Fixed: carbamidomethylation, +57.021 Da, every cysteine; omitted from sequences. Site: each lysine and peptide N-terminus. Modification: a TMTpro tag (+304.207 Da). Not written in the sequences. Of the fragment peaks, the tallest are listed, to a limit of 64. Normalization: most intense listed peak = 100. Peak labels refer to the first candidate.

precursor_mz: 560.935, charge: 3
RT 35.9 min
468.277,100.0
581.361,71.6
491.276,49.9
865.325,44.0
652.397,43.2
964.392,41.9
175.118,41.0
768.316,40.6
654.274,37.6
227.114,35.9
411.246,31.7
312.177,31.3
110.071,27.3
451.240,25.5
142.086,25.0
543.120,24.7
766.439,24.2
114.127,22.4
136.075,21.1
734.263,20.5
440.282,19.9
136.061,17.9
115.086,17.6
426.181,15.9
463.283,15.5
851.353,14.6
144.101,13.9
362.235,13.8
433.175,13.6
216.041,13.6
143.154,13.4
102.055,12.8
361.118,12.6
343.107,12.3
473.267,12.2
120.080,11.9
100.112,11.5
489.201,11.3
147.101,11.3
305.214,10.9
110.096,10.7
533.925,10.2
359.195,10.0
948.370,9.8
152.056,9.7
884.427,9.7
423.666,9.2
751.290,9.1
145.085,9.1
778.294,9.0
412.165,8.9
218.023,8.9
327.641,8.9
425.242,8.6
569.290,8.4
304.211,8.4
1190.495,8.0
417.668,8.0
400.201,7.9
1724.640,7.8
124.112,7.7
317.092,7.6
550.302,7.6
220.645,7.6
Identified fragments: y1 175.118, y2 312.177, y3 411.246, y4 654.274, y4^2 327.641, y5 768.316, b1 468.277, b2 581.361, b3 652.397, b4 766.439, y5-NH3 751.290, y6-CH4SO 851.353, a1 440.282, Y(+79.97)V internal 343.107, immonium H 110.071, immonium Y 136.075, immonium Y(ph) 216.041, intact tag 305.214
Peptide call: YLANM(+15.99)NY(+79.97)VHR
Estimated confidence: secure
Modifications: oxidation on M5 and phosphorylation on Y7
Elemental formula: C65[13C]7H111N18[15N]2O22PS
Calculated monoisotopic mass: 1679.7816 Da
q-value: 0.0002
Protein: Ephrin type-A receptor 2 (EPHA2, P29317)
Residues the ladder does not order: none

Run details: Organism(s): Homo sapiens. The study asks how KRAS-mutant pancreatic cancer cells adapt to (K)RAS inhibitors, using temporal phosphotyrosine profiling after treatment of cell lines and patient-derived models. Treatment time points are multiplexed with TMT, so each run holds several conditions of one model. Tryptic peptides TMT-labelled and pooled; phosphotyrosine immunoprecipitation (4G10, PT66) then Fe-NTA cleanup; C18 capillary nanoLC, DDA on Orbitrap Exploris 480; crude total peptides run on Q Exactive Plus for channel normalisation. Recorded for this sample: material: pancreatic cancer cells. The digesting enzyme was trypsin. Setup: Orbitrap Exploris 480, HCD.